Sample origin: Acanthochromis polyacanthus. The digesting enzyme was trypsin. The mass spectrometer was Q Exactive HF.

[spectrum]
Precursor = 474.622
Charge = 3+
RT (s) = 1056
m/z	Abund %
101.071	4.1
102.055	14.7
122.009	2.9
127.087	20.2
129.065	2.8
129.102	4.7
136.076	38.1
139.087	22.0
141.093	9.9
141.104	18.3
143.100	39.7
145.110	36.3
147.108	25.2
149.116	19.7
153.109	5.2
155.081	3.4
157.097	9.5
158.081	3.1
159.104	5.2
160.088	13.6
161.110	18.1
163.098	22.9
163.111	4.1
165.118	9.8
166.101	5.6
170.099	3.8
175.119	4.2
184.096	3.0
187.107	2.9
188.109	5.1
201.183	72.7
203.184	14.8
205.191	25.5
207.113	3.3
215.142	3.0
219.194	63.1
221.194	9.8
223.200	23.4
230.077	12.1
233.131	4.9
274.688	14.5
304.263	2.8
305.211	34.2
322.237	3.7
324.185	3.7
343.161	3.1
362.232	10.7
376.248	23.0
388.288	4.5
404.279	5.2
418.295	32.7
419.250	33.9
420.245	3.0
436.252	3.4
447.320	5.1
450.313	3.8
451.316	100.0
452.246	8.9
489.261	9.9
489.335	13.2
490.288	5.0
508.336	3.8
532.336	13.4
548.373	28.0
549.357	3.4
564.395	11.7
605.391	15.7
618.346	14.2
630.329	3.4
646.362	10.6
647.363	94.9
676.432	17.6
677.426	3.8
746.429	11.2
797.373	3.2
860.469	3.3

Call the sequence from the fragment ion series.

The uncharged mass of the precursor at m/z 474.622 (3+) is 1420.844 Da.

Reading the y ions from the C-terminus, with water plus a proton (19.018) as the start:
y1 451.316: +432.298 = K(+304.21)
y2 548.373: +97.057 = P
y3 605.391: +57.018 = G
y4 676.432: +71.041 = A
What remains between the final y ion and the whole peptide (MH+)? 745.42 = a gap of unknown composition

b ladder (N-terminus first), start = proton (1.007):
b1 418.295: +417.288 = L/I with the terminal +304.21
b2 532.336: +114.041 = N
b3 647.363: +115.027 = D
b4 746.429: +99.066 = V

The matching peptide is (itraq8)-LNDVAGPK(itraq8); 1420.850 Da is its calculated mass. The ladders do not distinguish L from I.

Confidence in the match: 0.99
Marked peaks:
m/z 451.316: y1
m/z 548.373: y2
m/z 274.688: y2(2+)
m/z 605.391: y3
m/z 676.432: y4
m/z 418.295: b1
m/z 532.336: b2
m/z 647.363: b3
m/z 746.429: b4
m/z 343.161: DVAG internal
m/z 305.211: tag ion